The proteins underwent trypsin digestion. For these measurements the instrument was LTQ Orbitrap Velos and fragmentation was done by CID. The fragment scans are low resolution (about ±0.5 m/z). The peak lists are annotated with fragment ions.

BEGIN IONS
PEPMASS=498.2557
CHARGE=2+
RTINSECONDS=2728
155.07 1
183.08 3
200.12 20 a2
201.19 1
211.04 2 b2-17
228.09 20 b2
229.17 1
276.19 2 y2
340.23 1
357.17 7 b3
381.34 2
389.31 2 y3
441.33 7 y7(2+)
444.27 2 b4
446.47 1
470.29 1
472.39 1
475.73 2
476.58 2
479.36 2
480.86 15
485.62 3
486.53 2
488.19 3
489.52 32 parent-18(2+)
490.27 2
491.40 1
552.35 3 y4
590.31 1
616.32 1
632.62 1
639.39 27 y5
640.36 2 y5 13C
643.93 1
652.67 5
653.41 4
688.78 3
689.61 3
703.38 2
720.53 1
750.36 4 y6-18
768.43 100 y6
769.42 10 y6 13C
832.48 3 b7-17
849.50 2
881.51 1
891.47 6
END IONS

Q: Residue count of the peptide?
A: 8 residues in total.

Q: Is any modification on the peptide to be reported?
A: No, none.

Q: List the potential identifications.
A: NLESYIEK
Confidence: secure, 99%